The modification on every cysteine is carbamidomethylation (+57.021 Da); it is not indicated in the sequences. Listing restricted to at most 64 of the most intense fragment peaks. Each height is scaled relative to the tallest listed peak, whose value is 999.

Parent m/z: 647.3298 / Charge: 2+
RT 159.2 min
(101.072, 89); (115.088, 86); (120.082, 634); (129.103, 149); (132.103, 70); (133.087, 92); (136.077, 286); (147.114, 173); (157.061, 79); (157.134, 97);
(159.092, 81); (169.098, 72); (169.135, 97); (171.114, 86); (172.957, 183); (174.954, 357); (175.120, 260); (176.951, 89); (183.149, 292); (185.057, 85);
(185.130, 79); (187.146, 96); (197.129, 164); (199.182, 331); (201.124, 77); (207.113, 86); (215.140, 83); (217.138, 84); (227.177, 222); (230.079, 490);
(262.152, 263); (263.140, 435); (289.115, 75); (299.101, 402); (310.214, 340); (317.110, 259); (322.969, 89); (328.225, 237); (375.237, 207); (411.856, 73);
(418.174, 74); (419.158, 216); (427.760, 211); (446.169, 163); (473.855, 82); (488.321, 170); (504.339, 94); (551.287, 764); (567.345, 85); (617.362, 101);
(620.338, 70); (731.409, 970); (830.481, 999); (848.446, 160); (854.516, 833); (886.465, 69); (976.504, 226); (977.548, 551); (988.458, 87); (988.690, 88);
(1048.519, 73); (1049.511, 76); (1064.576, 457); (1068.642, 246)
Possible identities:
1. N(deam)NSFVNEIISR - low
2. NN(deam)SFVNEIISR - low
Ions assigned, assuming the first: 175.12: y1 | 262.15: y2 | 375.24: y3 | 488.32: y4 | 617.36: y5 | 731.41: y6 | 830.48: y7 | 977.55: y8 | 1064.58: y9 | 230.08: b2 | 317.11: b3 | 299.10: b3-H2O | 446.17: b4-H2O | 289.12: a3 | 199.18: internal II-CO | 201.12: internal IS | 227.18: internal II | 120.08: Imm-F

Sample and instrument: Origin (species): Homo sapiens. Sample conditions: method: Q Exactive, LC-MS/MS. Protein digestion was performed with trypsin. Fragmentation method: HCD.